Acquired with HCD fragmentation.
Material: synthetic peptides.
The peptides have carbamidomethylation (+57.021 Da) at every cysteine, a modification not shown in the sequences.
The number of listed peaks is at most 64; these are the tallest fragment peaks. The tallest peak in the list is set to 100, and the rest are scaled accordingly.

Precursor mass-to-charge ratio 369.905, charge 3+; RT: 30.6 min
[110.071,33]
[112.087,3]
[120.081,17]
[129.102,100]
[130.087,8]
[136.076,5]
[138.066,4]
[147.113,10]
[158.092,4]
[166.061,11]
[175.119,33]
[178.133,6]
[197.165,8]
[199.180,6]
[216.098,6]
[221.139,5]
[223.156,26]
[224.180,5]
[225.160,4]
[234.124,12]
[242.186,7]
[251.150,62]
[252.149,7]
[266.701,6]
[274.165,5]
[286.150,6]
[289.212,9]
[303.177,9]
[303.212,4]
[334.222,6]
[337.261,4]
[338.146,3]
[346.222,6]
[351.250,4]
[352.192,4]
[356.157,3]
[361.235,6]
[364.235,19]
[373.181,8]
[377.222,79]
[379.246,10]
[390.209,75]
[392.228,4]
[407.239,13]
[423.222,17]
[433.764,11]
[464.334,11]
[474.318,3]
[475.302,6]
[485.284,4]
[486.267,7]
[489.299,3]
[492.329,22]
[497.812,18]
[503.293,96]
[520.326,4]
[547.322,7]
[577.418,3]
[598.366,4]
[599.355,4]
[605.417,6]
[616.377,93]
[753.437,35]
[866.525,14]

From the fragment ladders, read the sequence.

Precursor: m/z 369.905; charge: 3+; neutral mass: 1106.693 Da.

y ladder, read from the C-terminal end, beginning with water plus a proton (19.018):
y1 175.119: +156.101 = R
y2 303.177: +128.058 = Q
y3 390.209: +87.032 = S
y4 503.293: +113.084 = L/I
y5 616.377: +113.084 = L/I
y6 753.437: +137.060 = H
y7 866.525: +113.088 = L/I
Mass difference, last y ion to MH+: 241.18 = a gap that may be K + L/I (this step gives no order)

b ladder, read from the N-terminal end, beginning with a proton (1.007):
b2 242.186: +241.179 = a gap that may be K + L/I (this step gives no order)
b4 492.329: +250.143 = a gap that may be H + L/I (this step gives no order)
b5 605.417: +113.088 = L/I

Result: <gap 241.179>LHLLSQR, incomplete where a mass is shown. Mass does not tell L from I, so L stands for either.

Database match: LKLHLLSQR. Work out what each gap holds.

The gap of 241.179 is LK, calculated 241.179.
Its calculated mass is 1106.692 Da, and the precursor gives 1106.693.

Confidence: 0.99
Peak identities:
110.071	immonium H
112.087	immonium R-NH3
158.092	y1-NH3
175.119	y1
216.098	internal SQ
223.156	internal LH-CO
225.160	b2-NH3
242.186	b2
251.150	internal LH
252.149	y4++
286.150	y2-NH3
303.177	y2
303.212	b5++
337.261	b3-H2O
364.235	internal LHL
373.181	y3-NH3
377.222	y6++
379.246	internal KLH
390.209	y3
433.764	y7++
464.334	a4
474.318	b4-H2O
475.302	b4-NH3
485.284	y4-H2O
486.267	y4-NH3
489.299	y8-NH3++
492.329	b4
497.812	y8++
503.293	y4
577.418	a5
598.366	y5-H2O
599.355	y5-NH3
605.417	b5
616.377	y5
753.437	y6
866.525	y7